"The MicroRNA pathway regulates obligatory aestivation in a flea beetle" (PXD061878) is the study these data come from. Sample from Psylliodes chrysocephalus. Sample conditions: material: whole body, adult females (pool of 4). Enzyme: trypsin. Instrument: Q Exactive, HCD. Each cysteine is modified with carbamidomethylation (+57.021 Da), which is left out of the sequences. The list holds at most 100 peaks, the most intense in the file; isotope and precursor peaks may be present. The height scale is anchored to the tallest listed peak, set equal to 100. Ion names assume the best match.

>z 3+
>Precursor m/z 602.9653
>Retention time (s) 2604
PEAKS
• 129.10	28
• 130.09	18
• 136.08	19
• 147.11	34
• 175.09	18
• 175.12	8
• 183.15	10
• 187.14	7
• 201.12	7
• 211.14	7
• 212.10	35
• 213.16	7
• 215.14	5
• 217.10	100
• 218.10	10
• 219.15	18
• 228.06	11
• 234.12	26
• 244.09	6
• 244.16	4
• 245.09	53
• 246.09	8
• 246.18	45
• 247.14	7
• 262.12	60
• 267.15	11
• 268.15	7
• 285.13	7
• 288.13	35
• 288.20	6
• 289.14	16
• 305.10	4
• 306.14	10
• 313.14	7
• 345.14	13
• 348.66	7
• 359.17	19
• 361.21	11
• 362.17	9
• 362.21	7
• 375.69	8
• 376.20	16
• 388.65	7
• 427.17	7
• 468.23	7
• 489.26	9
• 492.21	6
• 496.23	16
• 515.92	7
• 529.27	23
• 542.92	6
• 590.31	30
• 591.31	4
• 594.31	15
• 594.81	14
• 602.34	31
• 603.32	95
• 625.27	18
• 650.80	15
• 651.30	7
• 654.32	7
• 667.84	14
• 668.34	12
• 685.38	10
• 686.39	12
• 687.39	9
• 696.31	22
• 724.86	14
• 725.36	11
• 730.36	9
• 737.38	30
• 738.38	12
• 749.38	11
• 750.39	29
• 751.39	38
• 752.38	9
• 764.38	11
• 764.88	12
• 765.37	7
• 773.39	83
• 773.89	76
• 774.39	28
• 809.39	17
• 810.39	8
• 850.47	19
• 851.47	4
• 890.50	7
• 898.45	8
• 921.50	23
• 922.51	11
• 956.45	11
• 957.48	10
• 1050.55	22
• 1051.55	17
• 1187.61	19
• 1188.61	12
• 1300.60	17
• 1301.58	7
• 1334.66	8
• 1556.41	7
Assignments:
| m/z | ion |
|---|---|
| 147.11 | y1 |
| 246.18 | y2 |
| 361.21 | y3 |
| 489.26 | y4 |
| 590.31 | y5 |
| 737.38 | y6 |
| 850.47 | y7 |
| 921.50 | y8 |
| 1050.55 | y9 |
| 1187.61 | y10 |
| 594.31 | y10^2 |
| 1334.66 | y11 |
| 667.84 | y11^2 |
| 724.86 | y12^2 |
| 773.39 | y13^2 |
| 262.12 | b2 |
| 359.17 | b3 |
| 129.10 | y1-18 |
| 130.09 | y1-17 |
| 764.38 | y13-18^2 |
| 245.09 | b2-17 |
| 1300.60 | b11-18 |
| 234.12 | a2 |
| 212.10 | int NP |
| 244.09 | int QD |
| 285.13 | int FH |
| 345.14 | int TQD |
| 362.21 | int LFT |
| 492.21 | int FTQD |
| 496.23 | int PNFH |
| 625.27 | int PNFHE |
| 696.31 | int PNFHEA |
| 246.09 | b2-17+i |
| 594.81 | y10^2+i |
| 668.34 | y11^2+i |
| 725.36 | y12^2+i |
| 738.38 | y6+i |
| 764.88 | y13-18^2+i |
| 773.89 | y13^2+i |
| 774.39 | y13^2+2i |
| 851.47 | y7+i |
| 922.51 | y8+i |
| 1051.55 | y9+i |
| 1188.61 | y10+i |
Candidate: FNPNFHEALFTQDVK (99%)
PTMs: none
Molecular formula: C84H119N21O24
Calculated monoisotopic mass: 1805.8737 Da
Precursor mass error: +0.2 ppm
Intensity explained: 55%
Bond coverage: 13 of 14
Source protein: GrpE protein homolog (PSYICH_LOCUS11710, A0A9P0D754)
Protein positions: 169-183
Protein's organism: Psylliodes chrysocephalus
Measured neutral mass: 1805.874 Da